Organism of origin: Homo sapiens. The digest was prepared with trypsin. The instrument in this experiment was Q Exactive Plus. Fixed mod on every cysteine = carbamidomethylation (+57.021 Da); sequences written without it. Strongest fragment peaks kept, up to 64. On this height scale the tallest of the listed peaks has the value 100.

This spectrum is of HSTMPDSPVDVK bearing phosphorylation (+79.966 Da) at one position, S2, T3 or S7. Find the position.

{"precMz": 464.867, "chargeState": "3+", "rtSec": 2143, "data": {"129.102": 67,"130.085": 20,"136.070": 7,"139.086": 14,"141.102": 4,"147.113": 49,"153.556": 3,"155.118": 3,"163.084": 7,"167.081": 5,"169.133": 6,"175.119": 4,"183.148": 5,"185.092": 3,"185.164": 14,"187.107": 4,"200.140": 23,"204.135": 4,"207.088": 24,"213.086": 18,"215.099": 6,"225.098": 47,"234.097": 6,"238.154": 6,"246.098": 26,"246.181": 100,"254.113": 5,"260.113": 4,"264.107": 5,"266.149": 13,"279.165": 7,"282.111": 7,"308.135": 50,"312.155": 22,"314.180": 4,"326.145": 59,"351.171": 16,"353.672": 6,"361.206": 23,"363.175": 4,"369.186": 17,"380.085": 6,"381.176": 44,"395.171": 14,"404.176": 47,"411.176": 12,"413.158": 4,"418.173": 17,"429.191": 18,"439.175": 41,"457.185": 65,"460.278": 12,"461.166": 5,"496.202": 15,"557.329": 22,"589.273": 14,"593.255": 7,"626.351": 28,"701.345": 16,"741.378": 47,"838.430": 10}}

b3 at 326.145 and b4 at 457.185 will fit S7 but will not fit T3. The site that agrees with b2 at 225.098, b3 at 326.145 and b4 at 457.185 is S7 and not S2. site: S7 | peptide: HSTMPDS(+79.97)PVDVK.

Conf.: near certain
Marked peaks: {"y1-18": 129.102, "y1-17": 130.085, "y1": 147.113, "int PD-28": 185.092, "b2-18": 207.088, "int PD": 213.086, "b2": 225.098, "y2": 246.181, "y5^2": 279.165, "b3-18": 308.135, "int PVD": 312.155, "b3": 326.145, "y3": 361.206, "int PDS(+79.97)": 380.085, "y7-18^2": 411.176, "b8-98^2": 418.173, "a4": 429.191, "b4-18": 439.175, "b4": 457.185, "y4": 460.278, "y5": 557.329, "y6-98": 626.351, "y7-98": 741.378, "y8-98": 838.430}